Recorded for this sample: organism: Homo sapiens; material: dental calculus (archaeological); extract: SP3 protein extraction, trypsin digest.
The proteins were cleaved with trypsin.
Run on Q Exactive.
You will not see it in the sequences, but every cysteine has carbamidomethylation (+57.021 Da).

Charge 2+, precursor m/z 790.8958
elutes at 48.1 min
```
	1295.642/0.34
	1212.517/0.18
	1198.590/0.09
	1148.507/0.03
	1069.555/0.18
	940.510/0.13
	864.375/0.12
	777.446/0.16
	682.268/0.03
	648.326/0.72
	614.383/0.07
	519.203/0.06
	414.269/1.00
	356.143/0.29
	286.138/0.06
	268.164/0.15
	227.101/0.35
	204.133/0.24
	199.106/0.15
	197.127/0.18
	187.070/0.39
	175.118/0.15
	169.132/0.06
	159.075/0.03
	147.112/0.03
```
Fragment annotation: 147.112 y1 +K | 204.133 y2 +G | 414.269 y4 +PI | 614.383 y6 +TV | 777.446 y7 +Y | 940.510 y8 +Y | 1069.555 y9 +E | 1198.590 y10 +E | 1295.642 y11 +P | 648.326 y11(2+) | 187.070 b2 +GE | 286.138 b3 +V | 159.075 a2 | 169.132 VP-CO internal | 197.127 VP internal | 199.106 PE-CO internal | 227.101 PE internal | 268.164 PIG internal | 356.143 PEE internal | 519.203 PEEY internal | 682.268 PEEYY internal
Matches:
1. GEVPEEYYTVPIGK 0.99
Mods: none | Monoisotopic mass: 1579.7770 Da | Error: +0.0 ppm | Share of listed intensity explained: 91% | Bonds covered: 10 of 13 | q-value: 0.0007 | Measured neutral mass: 1579.777 Da